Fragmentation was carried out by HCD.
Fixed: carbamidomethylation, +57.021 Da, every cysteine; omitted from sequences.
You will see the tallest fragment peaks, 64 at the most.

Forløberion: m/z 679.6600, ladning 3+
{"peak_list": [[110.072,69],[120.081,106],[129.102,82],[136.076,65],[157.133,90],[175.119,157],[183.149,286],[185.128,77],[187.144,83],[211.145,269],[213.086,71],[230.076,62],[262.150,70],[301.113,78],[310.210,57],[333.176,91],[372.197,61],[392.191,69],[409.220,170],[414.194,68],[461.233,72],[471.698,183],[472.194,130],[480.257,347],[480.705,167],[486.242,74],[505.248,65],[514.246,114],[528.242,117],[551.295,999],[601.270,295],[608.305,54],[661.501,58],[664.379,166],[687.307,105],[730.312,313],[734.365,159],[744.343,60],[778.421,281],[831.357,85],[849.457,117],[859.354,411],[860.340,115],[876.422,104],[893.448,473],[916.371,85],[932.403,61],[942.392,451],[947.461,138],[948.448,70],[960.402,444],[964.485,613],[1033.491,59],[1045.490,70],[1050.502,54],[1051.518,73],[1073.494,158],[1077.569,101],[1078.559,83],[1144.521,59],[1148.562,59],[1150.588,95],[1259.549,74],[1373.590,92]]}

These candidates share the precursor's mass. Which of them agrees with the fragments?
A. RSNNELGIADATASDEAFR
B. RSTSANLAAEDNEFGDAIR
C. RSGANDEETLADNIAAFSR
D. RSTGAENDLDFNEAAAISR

Option C. Match counts for b and y ions: 2 for A, 2 for B, 22 for C and 3 for D.

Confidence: 0.99
Peak identities: 120.08 imm F, 157.13 internal-LA-CO, 175.12 y1, 185.13 internal-LA, 230.08 internal-ND, 262.15 y2, 301.11 internal-AND, 372.20 b4, 392.19 y3-NH3, 409.22 y3, 471.70 b9-H2O++, 472.19 b9-NH3++, 480.26 y4, 480.71 b9++, 486.24 b5, 528.24 b10-H2O++, 551.30 y5, 601.27 b6, 664.38 y6, 687.31 b13++, 730.31 b7, 778.42 y7, 831.36 a8, 859.35 b8, 876.42 y8-NH3, 893.45 y8, 932.40 a9, 942.39 b9-H2O, 947.46 y9-NH3, 960.40 b9, 964.49 y9, 1045.49 a10, 1073.49 b10, 1077.57 y10, 1144.52 b11, 1259.55 b12, 1373.59 b13